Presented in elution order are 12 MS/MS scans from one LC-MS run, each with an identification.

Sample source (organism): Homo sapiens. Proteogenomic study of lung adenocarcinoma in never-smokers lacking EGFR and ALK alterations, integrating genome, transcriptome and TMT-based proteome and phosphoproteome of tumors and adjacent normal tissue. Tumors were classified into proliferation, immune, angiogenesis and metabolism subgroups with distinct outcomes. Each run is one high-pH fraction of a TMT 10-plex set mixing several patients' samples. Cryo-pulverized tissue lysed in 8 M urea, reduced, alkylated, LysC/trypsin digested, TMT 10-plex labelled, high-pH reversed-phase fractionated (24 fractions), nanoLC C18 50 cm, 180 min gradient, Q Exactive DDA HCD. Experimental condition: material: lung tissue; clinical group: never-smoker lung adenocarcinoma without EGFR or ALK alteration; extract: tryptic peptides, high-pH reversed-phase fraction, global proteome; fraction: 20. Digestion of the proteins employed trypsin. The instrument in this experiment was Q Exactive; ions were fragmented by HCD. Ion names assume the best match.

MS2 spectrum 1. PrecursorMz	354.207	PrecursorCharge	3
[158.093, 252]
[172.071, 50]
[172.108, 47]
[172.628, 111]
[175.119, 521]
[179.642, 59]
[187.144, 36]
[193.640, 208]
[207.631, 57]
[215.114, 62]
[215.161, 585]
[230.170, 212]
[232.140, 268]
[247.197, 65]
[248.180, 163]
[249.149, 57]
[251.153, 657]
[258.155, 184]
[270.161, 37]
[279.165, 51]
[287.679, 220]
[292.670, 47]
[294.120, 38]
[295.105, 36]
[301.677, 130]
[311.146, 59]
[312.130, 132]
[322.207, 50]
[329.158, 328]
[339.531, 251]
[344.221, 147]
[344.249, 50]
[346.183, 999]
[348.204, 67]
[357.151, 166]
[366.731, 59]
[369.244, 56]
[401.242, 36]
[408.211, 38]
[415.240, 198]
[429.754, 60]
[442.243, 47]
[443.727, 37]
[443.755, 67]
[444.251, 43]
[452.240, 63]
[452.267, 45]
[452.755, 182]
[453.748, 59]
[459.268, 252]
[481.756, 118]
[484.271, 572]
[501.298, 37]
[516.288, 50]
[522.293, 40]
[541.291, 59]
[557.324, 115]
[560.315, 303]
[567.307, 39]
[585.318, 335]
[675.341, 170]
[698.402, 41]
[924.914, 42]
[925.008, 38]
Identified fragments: y1-NH3+ = 158.093, NG internal = 172.071, y1+ = 175.119, b1++ = 193.640, y2-NH3+ = 215.114, tag ion = 230.170, y2+ = 232.140, b2++ = 251.153, b3-H2O++ = 292.670, b3++ = 301.677, y3-NH3+ = 329.158, y3+ = 346.183, precursor-H2O+++ = 348.204, b5++ = 415.240, y4-NH3+ = 442.243, b6++ = 443.755, y4+ = 459.268, b2-NH3+ = 484.271, b2+ = 501.298, y5+ = 560.315, b3-NH3+ = 585.318, y6+ = 675.341, b4-NH3+ = 698.402
Possible sequences:
#1 [+229.1629]-RDTINGR (near certain)
Molecular formula: C40[13C]4H78N15[15N]O14
Intensity explained: 61%
Backbone bonds with an ion: 6 of 6

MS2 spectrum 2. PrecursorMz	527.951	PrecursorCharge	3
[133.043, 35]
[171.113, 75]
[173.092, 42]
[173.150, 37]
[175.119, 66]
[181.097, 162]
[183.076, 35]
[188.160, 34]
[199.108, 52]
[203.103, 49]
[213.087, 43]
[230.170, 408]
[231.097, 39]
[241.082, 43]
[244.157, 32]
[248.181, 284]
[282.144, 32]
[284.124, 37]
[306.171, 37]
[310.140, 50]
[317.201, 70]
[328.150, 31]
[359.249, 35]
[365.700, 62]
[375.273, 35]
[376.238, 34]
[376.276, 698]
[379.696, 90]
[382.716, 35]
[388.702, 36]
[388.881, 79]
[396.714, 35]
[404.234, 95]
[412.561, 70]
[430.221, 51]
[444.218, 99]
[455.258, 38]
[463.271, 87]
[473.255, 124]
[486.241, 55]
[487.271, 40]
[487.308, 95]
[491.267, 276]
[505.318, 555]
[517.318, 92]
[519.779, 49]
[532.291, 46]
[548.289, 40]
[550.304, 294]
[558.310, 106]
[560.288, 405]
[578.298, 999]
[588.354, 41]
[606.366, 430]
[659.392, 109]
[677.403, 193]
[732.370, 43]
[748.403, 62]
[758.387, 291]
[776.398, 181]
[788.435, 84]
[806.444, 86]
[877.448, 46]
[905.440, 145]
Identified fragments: PT-CO internal = 171.113, AT internal = 173.092, PT-H2O internal = 181.097, PT internal = 199.108, TE-CO internal = 203.103, TE-H2O internal = 213.087, tag ion = 230.170, TE internal = 231.097, y2-H2O++ = 244.157, PTE-H2O internal = 310.140, b1+ = 317.201, PTE internal = 328.150, y1-NH3+ = 359.249, a2+ = 376.238, y1+ = 376.276, b2+ = 404.234, a3+ = 463.271, b3-H2O+ = 473.255, y2-H2O+ = 487.308, b3+ = 491.267, y2+ = 505.318, a4+ = 550.304, b4-H2O+ = 560.288, b4+ = 578.298, y3-H2O+ = 588.354, y3+ = 606.366, y4-H2O+ = 659.392, y4+ = 677.403, a6+ = 748.403, b6-H2O+ = 758.387, b6+ = 776.398, y5-H2O+ = 788.435, y5+ = 806.444, a7+ = 877.448, b7+ = 905.440
Possible sequences:
#1 [+229.1629]-SSSSPTEATEK[+229.1629] (near certain)
Molecular formula: C60[13C]8H114N14[15N]2O26
Intensity explained: 79%
Backbone bonds with an ion: 9 of 10

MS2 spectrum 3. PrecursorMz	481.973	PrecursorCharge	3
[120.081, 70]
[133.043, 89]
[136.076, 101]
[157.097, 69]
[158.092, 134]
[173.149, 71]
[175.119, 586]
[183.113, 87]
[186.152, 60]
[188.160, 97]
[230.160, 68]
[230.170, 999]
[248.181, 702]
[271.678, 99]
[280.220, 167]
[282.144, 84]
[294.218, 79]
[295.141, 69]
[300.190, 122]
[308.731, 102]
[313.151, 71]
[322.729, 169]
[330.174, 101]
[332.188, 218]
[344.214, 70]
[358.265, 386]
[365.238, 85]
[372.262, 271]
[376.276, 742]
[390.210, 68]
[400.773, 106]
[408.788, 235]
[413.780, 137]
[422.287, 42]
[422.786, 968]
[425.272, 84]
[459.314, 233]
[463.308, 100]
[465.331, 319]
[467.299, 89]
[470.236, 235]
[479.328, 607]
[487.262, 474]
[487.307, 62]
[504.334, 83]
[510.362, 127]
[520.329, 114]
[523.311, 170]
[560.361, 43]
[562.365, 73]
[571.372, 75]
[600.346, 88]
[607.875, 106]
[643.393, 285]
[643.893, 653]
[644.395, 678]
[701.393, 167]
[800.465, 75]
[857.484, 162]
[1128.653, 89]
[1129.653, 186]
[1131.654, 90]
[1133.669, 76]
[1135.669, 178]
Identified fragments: y1-NH3+ = 158.092, y1+ = 175.119, tag ion = 230.170, b1++ = 294.218, PSQ-H2O internal = 295.141, PSQ internal = 313.151, b2++ = 322.729, b3++ = 372.262, y3+ = 390.210, b4-H2O++ = 413.780, b4++ = 422.786, y4-NH3+ = 470.236, b5++ = 479.328, y4+ = 487.262, b7-H2O++ = 562.365, b7++ = 571.372, y5+ = 600.346, y6+ = 701.393, y7+ = 800.465, y8+ = 857.484
Possible sequences:
#1 [+229.1629]-K[+229.1629]GVTIPSQR (near certain)
Molecular formula: C58[13C]8H116N16[15N]2O17
Intensity explained: 42%
Backbone bonds with an ion: 8 of 8

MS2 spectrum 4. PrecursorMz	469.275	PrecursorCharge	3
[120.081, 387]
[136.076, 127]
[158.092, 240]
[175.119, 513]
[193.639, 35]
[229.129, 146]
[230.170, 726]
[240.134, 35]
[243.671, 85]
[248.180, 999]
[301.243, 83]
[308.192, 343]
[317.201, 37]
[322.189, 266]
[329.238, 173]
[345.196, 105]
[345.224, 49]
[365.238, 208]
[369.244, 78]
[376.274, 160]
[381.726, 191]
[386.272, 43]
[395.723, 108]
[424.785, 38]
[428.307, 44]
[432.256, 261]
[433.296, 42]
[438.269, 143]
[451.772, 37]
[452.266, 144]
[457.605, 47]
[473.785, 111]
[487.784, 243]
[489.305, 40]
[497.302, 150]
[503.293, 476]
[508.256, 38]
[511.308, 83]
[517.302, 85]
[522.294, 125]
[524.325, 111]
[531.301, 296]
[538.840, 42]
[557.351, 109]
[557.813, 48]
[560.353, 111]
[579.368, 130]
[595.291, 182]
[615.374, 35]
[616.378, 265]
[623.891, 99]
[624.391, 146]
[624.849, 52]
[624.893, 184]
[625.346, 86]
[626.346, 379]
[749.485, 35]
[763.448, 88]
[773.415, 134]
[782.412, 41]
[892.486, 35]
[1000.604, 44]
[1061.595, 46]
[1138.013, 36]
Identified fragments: immonium F = 120.081, y1-NH3+ = 158.092, y1+ = 175.119, b1++ = 193.639, y2-NH3+ = 229.129, tag ion = 230.170, b3++ = 322.189, y3+ = 345.224, b1+ = 386.272, b4++ = 395.723, y4+ = 432.256, b5++ = 452.266, b6++ = 487.784, b2-NH3+ = 497.302, y5+ = 503.293, b7-H2O++ = 522.294, b7++ = 531.301, a3+ = 615.374, y6+ = 616.378, b3-NH3+ = 626.346, y7+ = 763.448, b4-NH3+ = 773.415, y8+ = 892.486, b7+ = 1061.595
Possible sequences:
#1 [+229.1629]-RQEFLASVAR (near certain)
Molecular formula: C59[13C]4H105N18[15N]O17
Intensity explained: 52%
Backbone bonds with an ion: 8 of 9

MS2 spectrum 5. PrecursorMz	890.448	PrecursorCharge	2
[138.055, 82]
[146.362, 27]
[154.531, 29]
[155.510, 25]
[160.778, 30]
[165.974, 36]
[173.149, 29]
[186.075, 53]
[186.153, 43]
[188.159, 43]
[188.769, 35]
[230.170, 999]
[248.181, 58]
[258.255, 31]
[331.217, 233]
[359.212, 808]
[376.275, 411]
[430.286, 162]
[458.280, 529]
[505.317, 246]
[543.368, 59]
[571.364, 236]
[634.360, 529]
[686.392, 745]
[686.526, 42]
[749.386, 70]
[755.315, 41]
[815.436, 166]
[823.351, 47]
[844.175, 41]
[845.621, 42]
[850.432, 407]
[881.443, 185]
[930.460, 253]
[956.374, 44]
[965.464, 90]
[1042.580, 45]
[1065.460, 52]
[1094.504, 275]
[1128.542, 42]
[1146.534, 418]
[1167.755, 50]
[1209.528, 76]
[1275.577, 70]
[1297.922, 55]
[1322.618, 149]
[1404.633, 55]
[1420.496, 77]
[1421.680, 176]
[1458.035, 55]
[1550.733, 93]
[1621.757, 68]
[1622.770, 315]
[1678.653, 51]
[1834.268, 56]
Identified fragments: tag ion = 230.170, a1+ = 331.217, b1+ = 359.212, y1+ = 376.275, a2+ = 430.286, b2+ = 458.280, y2+ = 505.317, a3+ = 543.368, b3+ = 571.364, y3+ = 634.360, b4+ = 686.392, y4+ = 749.386, b5+ = 815.436, y5+ = 850.432, precursor-H2O++ = 881.443, b6+ = 930.460, y6+ = 965.464, y7+ = 1094.504, b8+ = 1146.534, y8+ = 1209.528, b9+ = 1275.577, y9+ = 1322.618, y10+ = 1421.680
Possible sequences:
#1 [+229.1629]-EVLDEDTDEEK[+229.1629] (near certain)
Molecular formula: C69[13C]8H124N14[15N]2O31
Intensity explained: 80%
Backbone bonds with an ion: 10 of 10

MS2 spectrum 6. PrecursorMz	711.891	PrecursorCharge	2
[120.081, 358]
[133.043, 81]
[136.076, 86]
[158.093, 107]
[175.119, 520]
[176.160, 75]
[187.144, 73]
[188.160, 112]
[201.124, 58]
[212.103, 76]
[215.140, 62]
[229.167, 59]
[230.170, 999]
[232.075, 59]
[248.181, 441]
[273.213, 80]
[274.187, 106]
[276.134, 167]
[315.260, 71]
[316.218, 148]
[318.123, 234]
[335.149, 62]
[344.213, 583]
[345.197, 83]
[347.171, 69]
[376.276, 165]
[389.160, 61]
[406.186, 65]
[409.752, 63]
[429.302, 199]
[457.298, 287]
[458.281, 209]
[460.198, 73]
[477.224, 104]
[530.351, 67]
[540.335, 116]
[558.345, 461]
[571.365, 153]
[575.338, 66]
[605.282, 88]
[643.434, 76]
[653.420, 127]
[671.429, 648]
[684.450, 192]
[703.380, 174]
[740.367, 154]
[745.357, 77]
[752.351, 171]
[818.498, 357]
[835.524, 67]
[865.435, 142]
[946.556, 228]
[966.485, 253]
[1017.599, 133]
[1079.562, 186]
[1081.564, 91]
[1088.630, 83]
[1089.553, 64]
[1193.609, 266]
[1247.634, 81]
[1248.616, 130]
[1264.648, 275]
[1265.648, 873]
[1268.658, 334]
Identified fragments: immonium F = 120.081, immonium C(cam) = 133.043, y1-NH3+ = 158.093, y1+ = 175.119, LT-CO internal = 187.144, LT internal = 215.140, tag ion = 230.170, AC[+57.0215] internal = 232.075, FQ internal = 276.134, a1+ = 316.218, y2-NH3+ = 318.123, y2+ = 335.149, b1+ = 344.213, FQA internal = 347.171, y3-NH3+ = 389.160, y3+ = 406.186, a2+ = 429.302, b2+ = 457.298, y4-NH3+ = 460.198, y4+ = 477.224, a3+ = 530.351, b3-H2O+ = 540.335, b3+ = 558.345, y5+ = 605.282, a4+ = 643.434, b4-H2O+ = 653.420, b4+ = 671.429, precursor-NH3++ = 703.380, y6+ = 752.351, b5+ = 818.498, y7+ = 865.435, b6+ = 946.556, y8+ = 966.485, b7+ = 1017.599, y9+ = 1079.562, b8+ = 1088.630
Possible sequences:
#1 [+229.1629]-NLTLFQAAC[+57.0215]R (near certain)
Molecular formula: C59[13C]4H104N17[15N]O17S
Intensity explained: 63%
Backbone bonds with an ion: 9 of 9
Looks chimeric with: [+229.1629]-IDIIPNPQER (2+), giving b2+ = 458.281, b3+ = 571.365, b4+ = 684.450, y6+ = 740.367, y9+ = 1081.564

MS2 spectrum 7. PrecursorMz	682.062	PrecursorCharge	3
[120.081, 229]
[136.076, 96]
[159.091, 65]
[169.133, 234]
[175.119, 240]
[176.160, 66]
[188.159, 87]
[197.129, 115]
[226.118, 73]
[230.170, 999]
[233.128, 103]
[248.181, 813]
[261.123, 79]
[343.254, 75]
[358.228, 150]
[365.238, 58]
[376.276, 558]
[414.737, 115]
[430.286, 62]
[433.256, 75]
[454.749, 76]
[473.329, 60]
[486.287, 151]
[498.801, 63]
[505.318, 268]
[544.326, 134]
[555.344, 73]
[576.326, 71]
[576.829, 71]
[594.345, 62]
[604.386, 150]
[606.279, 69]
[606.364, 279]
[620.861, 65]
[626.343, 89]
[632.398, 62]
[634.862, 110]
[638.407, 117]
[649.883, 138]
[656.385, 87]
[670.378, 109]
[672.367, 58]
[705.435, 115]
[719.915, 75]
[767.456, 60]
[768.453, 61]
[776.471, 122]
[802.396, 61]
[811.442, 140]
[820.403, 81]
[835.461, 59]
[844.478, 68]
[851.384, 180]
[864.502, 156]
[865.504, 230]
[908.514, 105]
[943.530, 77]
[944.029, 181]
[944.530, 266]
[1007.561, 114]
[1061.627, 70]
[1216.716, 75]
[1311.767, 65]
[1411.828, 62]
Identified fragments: immonium W = 159.091, tag ion = 230.170, b1+ = 358.228, y1+ = 376.276, b4++ = 414.737, b5-NH3++ = 454.749, b2+ = 486.287, y2+ = 505.318, y3+ = 606.364, b8-NH3++ = 626.343, b8++ = 634.862, b9++ = 670.378, b3+ = 672.367, y4+ = 705.435, b10++ = 719.915, y5+ = 776.471, b4-NH3+ = 811.442, y12-NH3++ = 835.461, b6-NH3+ = 1007.561, y9+ = 1216.716
Possible sequences:
#1 [+229.1629]-QQWRPVLMAVTEK[+229.1629] (near certain)
Molecular formula: C87[13C]8H156N22[15N]2O23S
Intensity explained: 41%
Backbone bonds with an ion: 9 of 12

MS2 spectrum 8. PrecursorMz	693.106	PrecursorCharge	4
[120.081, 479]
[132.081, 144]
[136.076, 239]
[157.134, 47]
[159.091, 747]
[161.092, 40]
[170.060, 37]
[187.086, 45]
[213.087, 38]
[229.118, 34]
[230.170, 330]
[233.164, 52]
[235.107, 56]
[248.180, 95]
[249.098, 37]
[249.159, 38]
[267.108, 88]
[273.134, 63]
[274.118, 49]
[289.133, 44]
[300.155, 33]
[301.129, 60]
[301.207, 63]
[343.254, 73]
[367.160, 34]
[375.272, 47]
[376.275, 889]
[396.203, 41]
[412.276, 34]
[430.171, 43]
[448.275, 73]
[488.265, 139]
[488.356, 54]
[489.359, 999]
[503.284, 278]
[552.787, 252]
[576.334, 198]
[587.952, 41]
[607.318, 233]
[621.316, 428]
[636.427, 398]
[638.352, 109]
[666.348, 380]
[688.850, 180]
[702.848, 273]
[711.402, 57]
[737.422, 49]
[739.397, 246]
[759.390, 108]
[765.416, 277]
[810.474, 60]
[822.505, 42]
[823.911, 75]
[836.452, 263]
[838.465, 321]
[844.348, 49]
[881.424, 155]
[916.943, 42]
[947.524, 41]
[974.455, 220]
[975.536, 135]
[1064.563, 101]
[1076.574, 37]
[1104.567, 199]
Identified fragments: immonium F = 120.081, immonium Y = 136.076, immonium W = 159.091, tag ion = 230.170, HE-H2O internal = 249.098, HE internal = 267.108, HY-CO internal = 273.134, HY internal = 301.129, b1+ = 301.207, y1+ = 376.275, EHY internal = 430.171, b2+ = 448.275, b6++ = 488.265, y2+ = 489.359, b7++ = 552.787, b3+ = 576.334, b12+++ = 587.952, b8++ = 621.316, y3+ = 636.427, precursor-NH3++++ = 688.850, b9++ = 702.848, a4+ = 711.402, b4+ = 739.397, b10++ = 759.390, a5+ = 810.474, y4+ = 822.505, b11++ = 823.911, b5+ = 838.465, b12++ = 881.424, b13++ = 916.943, b14++ = 974.455, a7+ = 1076.574, b7+ = 1104.567
Possible sequences:
#1 [+229.1629]-AFQYVHEHYLEDADWFLK[+229.1629] (near certain)
Molecular formula: C127[13C]8H187N27[15N]2O34
Intensity explained: 72%
Backbone bonds with an ion: 17 of 17

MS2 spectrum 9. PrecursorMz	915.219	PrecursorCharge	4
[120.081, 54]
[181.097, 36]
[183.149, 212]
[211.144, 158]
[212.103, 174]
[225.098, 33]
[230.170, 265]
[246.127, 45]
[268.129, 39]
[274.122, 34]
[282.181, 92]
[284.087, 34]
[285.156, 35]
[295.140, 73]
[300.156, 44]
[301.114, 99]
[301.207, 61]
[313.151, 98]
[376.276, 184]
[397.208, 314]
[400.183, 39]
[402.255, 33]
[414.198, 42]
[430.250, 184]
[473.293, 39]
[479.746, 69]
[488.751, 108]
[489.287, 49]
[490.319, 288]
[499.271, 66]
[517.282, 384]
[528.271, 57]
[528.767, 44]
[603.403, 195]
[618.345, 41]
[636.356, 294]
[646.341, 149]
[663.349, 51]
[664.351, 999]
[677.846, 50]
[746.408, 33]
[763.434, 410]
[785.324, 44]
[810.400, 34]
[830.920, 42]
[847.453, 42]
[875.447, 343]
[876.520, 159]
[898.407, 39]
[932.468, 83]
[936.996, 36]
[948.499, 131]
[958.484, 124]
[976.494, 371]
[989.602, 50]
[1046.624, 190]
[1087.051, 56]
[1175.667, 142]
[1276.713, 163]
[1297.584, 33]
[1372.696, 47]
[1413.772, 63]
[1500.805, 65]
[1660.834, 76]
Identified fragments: immonium F = 120.081, PL-CO internal = 183.149, PL internal = 211.144, PN internal = 212.103, SH internal = 225.098, tag ion = 230.170, IC[+57.0215]-CO internal = 246.127, IC[+57.0215] internal = 274.122, PLA internal = 282.181, PNT-H2O internal = 295.140, LAD internal = 300.156, GQD internal = 301.114, b1+ = 301.207, PNT internal = 313.151, y1+ = 376.276, PLAD internal = 397.208, GQDV internal = 400.183, a2+ = 402.255, DLGQ internal = 414.198, b2+ = 430.250, y2-NH3+ = 473.293, a3+ = 489.287, y2+ = 490.319, b3-H2O+ = 499.271, b3+ = 517.282, y3+ = 603.403, a4+ = 636.356, b4-H2O+ = 646.341, y15+++ = 663.349, b4+ = 664.351, y4-NH3+ = 746.408, y4+ = 763.434, y12++ = 830.920, a6+ = 847.453, b6+ = 875.447, y5+ = 876.520, y14++ = 936.996, a7+ = 948.499, b7-H2O+ = 958.484, b7+ = 976.494, y6+ = 989.602, y7+ = 1046.624, y17++ = 1087.051, y8+ = 1175.667, y9+ = 1276.713, b11+ = 1372.696, y10+ = 1413.772, y11+ = 1500.805, y12+ = 1660.834
Possible sequences:
#1 [+229.1629]-AESFPNTPLADLGQDVIC[+57.0215]SHTEGLIC[+57.0215]LNK[+229.1629] (near certain)
Molecular formula: C153[13C]8H259N39[15N]2O51S2
Intensity explained: 91%
Backbone bonds with an ion: 22 of 28

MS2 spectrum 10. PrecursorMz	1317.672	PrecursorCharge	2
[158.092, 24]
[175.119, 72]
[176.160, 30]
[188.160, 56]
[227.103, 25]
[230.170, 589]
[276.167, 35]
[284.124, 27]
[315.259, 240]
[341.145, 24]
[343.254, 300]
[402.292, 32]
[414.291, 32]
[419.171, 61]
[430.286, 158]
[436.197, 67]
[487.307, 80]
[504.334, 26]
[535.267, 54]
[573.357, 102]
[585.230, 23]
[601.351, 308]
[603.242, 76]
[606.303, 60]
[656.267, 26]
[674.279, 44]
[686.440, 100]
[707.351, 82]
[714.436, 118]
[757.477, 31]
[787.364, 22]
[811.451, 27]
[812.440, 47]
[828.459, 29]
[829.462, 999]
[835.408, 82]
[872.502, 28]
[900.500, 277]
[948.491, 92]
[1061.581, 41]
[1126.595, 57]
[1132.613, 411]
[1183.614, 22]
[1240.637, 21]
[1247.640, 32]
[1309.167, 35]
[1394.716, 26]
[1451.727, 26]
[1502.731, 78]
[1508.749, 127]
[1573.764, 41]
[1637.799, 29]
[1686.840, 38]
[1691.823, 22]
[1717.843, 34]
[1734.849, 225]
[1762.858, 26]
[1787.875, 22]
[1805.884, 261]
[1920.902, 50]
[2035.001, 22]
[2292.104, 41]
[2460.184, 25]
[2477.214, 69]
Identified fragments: y1-NH3+ = 158.092, y1+ = 175.119, PE internal = 227.103, tag ion = 230.170, y2+ = 276.167, DAP internal = 284.124, a1+ = 315.259, PEGG internal = 341.145, b1+ = 343.254, a2+ = 402.292, y3-NH3+ = 419.171, b2+ = 430.286, y3+ = 436.197, b3+ = 487.307, y4+ = 535.267, a4+ = 573.357, b4+ = 601.351, PEGGFD internal = 603.242, y5+ = 606.303, a5+ = 686.440, y6+ = 707.351, b5+ = 714.436, b6-H2O+ = 811.451, b6-NH3+ = 812.440, b6+ = 829.462, y7+ = 835.408, a7+ = 872.502, b7+ = 900.500, y8+ = 948.491, y9+ = 1061.581, b9+ = 1126.595, y10+ = 1132.613, b10+ = 1183.614, b11+ = 1240.637, y11+ = 1247.640, precursor-NH3++ = 1309.167, y12+ = 1394.716, y13+ = 1451.727, b13+ = 1502.731, y14+ = 1508.749, b14+ = 1573.764, y15+ = 1637.799, b15+ = 1686.840, y16+ = 1734.849, y17-H2O+ = 1787.875, y17+ = 1805.884, y18+ = 1920.902, y22+ = 2292.104
Possible sequences:
#1 [+229.1629]-ISGNLDAPEGGFDAILQTAVC[+57.0215]TR (near certain)
Molecular formula: C110[13C]4H185N30[15N]O38S
Intensity explained: 92%
Backbone bonds with an ion: 22 of 22

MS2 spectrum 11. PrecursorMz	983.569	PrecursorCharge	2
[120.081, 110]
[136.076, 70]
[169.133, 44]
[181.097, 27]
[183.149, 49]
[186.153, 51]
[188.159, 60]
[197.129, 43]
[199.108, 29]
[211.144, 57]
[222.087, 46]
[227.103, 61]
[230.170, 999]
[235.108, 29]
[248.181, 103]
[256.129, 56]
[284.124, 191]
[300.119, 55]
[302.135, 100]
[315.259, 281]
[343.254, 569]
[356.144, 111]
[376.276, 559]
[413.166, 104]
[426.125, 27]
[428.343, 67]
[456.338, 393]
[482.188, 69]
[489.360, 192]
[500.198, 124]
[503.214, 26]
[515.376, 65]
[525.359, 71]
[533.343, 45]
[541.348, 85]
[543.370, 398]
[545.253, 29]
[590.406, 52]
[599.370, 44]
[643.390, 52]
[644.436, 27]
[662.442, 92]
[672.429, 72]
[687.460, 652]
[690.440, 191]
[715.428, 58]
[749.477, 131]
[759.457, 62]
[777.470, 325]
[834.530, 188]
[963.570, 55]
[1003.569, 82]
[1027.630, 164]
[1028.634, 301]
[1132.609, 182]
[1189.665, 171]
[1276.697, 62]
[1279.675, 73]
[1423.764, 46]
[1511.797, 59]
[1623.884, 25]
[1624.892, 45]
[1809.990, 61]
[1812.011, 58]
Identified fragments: immonium F = 120.081, PT-H2O internal = 181.097, PT internal = 199.108, PE internal = 227.103, tag ion = 230.170, SF internal = 235.108, a1+ = 315.259, b1+ = 343.254, PEE internal = 356.144, y1+ = 376.276, a2+ = 428.343, b2+ = 456.338, y2+ = 489.360, PEEF internal = 503.214, a3+ = 515.376, b3-H2O+ = 525.359, b3+ = 543.370, y3+ = 590.406, a4+ = 662.442, b4-H2O+ = 672.429, y4+ = 687.460, b4+ = 690.440, a5+ = 749.477, b5-H2O+ = 759.457, b5+ = 777.470, y5+ = 834.530, y6+ = 963.570, b7+ = 1003.569, b8+ = 1132.609, y8+ = 1189.665, y9+ = 1276.697, b9+ = 1279.675, y10+ = 1423.764, y12+ = 1623.884, y12+ 13C = 1624.892
Possible sequences:
#1 [+229.1629]-LLSFSPEEFPTLK[+229.1629] (near certain)
Molecular formula: C88[13C]8H150N16[15N]2O25
Intensity explained: 74%
Backbone bonds with an ion: 11 of 12

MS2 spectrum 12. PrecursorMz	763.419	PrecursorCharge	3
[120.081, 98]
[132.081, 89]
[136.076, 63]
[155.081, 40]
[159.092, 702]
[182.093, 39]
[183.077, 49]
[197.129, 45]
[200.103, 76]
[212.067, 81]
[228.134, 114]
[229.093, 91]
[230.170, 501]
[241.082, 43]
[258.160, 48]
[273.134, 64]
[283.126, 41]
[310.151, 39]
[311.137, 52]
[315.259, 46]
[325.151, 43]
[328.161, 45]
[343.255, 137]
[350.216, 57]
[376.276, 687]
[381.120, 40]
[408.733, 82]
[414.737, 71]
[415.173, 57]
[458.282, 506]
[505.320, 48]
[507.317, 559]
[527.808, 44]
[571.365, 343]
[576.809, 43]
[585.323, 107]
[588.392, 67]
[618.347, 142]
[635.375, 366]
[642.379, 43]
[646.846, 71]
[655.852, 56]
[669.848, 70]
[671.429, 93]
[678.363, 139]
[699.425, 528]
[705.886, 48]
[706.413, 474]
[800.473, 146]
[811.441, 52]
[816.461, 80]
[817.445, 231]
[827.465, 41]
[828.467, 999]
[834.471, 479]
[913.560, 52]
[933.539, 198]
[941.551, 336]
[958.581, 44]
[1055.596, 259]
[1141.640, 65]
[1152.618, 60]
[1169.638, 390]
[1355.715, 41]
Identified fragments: immonium W = 159.092, QA internal = 200.103, IN internal = 228.134, NN internal = 229.093, tag ion = 230.170, a1+ = 315.259, QAQ internal = 328.161, b1+ = 343.255, y1+ = 376.276, NNW internal = 415.173, b2+ = 458.282, y2+ = 507.317, b3+ = 571.365, y3-NH3+ = 618.347, y3+ = 635.375, a4+ = 671.429, b4+ = 699.425, y4+ = 706.413, a5+ = 800.473, b5-NH3+ = 811.441, y5-NH3+ = 817.445, b5+ = 828.467, y5+ = 834.471, a6+ = 913.560, y6+ = 933.539, b6+ = 941.551, b7+ = 1055.596, a8+ = 1141.640, b8-NH3+ = 1152.618, b8+ = 1169.638, b9+ = 1355.715
Possible sequences:
#1 [+229.1629]-LDLQEINNWVQAQMK[+229.1629] (near certain)
Molecular formula: C96[13C]8H168N24[15N]2O29S
Intensity explained: 82%
Backbone bonds with an ion: 14 of 14